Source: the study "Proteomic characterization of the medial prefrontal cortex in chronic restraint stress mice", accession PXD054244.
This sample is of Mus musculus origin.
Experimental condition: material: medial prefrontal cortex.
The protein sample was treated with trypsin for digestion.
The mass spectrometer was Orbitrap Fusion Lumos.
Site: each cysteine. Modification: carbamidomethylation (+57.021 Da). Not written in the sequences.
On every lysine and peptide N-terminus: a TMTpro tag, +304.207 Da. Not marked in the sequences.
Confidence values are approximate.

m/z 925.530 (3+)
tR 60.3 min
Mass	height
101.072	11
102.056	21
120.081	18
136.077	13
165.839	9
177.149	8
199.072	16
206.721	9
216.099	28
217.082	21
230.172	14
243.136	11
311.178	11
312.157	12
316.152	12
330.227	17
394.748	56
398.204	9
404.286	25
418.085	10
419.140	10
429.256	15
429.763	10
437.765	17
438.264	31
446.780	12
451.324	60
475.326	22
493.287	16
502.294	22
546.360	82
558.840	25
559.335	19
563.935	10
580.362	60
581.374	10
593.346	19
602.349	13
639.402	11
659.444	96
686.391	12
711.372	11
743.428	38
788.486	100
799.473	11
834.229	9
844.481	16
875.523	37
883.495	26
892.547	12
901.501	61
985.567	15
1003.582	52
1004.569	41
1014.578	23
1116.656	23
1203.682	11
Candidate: VAALESQISEVSELLGTYEK, good, 90%
Modifications: only the fixed ones | Elemental formula: C111[13C]14H206N24[15N]4O41 | Calculated mass: 2773.5246 Da | Matched intensity: 63% | Bonds covered: 15 of 19 | From protein: GRIP and coiled-coil domain-containing protein 1 (Gcc1, Q9D4H2) | Residues: 363-382 | Protein's organism: Mus musculus | Order taken from the database: E10-L14
Ions assigned: 101.072 -> Q immonium; 102.056 -> E immonium; 136.077 -> Y immonium; 199.072 -> internal ES-H2O; 216.099 -> internal SQ; 217.082 -> internal ES; 243.136 -> internal LE; 316.152 -> internal SEV; 404.286 -> b1; 451.324 -> y1; 475.326 -> b2; 546.360 -> b3; 580.362 -> y2; 659.444 -> b4; 743.428 -> y3; 788.486 -> b5; 844.481 -> y4; 875.523 -> b6; 883.495 -> y5-H2O; 901.501 -> y5; 985.567 -> b7-H2O; 1003.582 -> b7; 1014.578 -> y6; 1116.656 -> b8; 1203.682 -> b9